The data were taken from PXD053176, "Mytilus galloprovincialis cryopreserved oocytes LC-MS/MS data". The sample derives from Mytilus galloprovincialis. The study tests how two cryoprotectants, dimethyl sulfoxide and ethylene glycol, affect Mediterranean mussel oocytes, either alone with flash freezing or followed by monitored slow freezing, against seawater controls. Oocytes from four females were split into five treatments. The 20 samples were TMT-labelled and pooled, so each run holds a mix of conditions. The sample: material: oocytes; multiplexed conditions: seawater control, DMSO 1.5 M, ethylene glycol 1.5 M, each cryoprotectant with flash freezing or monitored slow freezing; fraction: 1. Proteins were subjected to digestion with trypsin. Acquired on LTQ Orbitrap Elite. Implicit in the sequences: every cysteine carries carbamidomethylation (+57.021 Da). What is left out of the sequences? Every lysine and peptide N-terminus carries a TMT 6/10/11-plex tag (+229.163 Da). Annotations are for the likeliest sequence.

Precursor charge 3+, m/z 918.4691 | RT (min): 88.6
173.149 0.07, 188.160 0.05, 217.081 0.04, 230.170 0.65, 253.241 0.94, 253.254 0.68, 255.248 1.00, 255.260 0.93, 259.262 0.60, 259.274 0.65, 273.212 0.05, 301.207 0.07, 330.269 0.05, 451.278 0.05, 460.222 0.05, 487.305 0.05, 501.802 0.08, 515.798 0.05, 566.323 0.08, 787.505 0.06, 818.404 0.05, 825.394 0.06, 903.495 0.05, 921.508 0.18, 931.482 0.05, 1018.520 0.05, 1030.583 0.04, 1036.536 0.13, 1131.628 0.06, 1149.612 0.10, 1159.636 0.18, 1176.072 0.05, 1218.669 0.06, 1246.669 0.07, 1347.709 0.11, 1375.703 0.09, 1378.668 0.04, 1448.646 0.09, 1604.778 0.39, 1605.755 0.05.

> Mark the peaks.
y6 921.51, y7 1036.54, y8 1149.61, y10 1378.67, y17+++ 818.40, b1 301.21, b3 787.51, b4++ 451.28, b5 1030.58, b5++ 515.80, b6 1159.64, b7 1246.67, b8 1375.70, b10 1604.78, y6-H2O 903.50, y7-H2O 1018.52, a1 273.21, a7 1218.67, a8 1347.71, cleaved tag 230.17

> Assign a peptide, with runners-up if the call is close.
AKENEESENDIDKESEIS [99%]